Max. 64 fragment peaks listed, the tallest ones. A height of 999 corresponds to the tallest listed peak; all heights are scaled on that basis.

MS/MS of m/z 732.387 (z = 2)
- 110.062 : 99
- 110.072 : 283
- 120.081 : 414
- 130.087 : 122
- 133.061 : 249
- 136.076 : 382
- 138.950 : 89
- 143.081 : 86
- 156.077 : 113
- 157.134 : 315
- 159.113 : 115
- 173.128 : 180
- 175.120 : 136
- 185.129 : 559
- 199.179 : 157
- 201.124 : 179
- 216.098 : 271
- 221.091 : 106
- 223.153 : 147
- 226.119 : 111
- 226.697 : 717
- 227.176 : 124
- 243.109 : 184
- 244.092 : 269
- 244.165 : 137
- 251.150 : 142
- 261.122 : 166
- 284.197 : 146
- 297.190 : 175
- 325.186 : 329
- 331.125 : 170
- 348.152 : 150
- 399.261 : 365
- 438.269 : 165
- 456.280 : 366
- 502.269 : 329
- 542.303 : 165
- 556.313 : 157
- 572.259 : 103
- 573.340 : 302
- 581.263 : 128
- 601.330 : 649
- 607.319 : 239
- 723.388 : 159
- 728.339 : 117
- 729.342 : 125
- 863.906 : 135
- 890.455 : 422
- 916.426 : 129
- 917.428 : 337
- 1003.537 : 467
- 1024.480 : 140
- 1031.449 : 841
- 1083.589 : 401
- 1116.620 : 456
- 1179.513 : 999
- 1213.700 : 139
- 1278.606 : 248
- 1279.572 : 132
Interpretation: LLQDHPWLLSQN
Match confidence: 99%
Other contenders: none
Chemical formula: C67H102N18O19 | Theoretical neutral mass: 1462.7569 Da | Matched intensity: 26% | Bonds covered: 7 of 11 | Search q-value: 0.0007 | Source protein: ATP-citrate synthase (ACLY, P53396) | Species: Homo sapiens | Neutral mass: 1462.759 Da | Cleavage: one end was not made by the enzyme | Stretches of unproven order: Q3-H5, P6-W7
Fragment annotation: 110.072 -> imm(H); 133.061 -> y1; 199.179 -> a2; 227.176 -> b2; 243.109 -> y2-H2O; 244.092 -> y2-NH3; 261.122 -> y2; 331.125 -> y3-NH3; 348.152 -> y3; 502.269 -> b8^2; 556.313 -> y5-H2O; 607.319 -> b5; 723.388 -> parent-H2O^2; 890.455 -> b7; 1003.537 -> b8; 1116.620 -> b9

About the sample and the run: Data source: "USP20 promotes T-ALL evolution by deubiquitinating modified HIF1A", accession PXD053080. The sample was prepared from Homo sapiens. Sample details: material: cell lysate immunoprecipitate; genotype: USP20-Flag overexpression; treatment: anti-Flag (USP20-Flag) pull-down. Proteolysis was carried out with trypsin. The instrument in this experiment was Orbitrap Exploris 480. The peak lists were processed by MaxQuant, which moves fragments of known charge to their 1+ m/z.